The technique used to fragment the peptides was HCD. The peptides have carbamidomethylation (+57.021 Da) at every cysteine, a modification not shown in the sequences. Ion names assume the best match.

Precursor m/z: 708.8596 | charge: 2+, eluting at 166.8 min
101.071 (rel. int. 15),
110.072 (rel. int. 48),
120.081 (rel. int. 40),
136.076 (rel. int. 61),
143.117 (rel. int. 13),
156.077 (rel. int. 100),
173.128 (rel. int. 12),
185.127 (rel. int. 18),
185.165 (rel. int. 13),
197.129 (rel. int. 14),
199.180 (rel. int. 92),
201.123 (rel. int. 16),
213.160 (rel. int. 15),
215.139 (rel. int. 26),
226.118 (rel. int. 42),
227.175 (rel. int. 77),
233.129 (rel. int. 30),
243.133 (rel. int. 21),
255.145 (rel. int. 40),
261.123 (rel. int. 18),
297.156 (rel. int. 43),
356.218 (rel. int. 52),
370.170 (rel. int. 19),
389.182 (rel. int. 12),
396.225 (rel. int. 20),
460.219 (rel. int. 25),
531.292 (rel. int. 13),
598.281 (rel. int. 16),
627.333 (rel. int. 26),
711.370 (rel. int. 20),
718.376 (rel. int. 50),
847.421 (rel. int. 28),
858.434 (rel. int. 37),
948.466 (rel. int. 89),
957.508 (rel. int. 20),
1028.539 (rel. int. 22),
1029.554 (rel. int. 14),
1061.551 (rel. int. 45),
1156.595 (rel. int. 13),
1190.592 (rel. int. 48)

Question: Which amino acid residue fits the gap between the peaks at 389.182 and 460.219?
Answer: Observed difference: 71.037. Matching residue: alanine (A). Residue mass: 71.037.

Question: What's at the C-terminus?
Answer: Histidine [H].

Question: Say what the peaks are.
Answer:
156.077,y1
255.145,y2
370.170,y3
598.281,y5
711.370,y6
858.434,y7
957.508,y8
1028.539,y9
1156.595,y10
627.333,y11 2+
261.123,b2
389.182,b3
460.219,b4
233.129,a2
215.139,int(LE-CO)
226.118,int(PQ)
243.133,int(LE)
297.156,int(PQA)
396.225,int(PQAV)
101.071,imm Q
110.072,imm H
120.081,imm F
136.076,imm Y

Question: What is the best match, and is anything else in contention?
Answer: YPQAVFLEVDVH
Reliability: confident

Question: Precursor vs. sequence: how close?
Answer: Against the calculated m/z of 708.8615, the error is -2.7 ppm.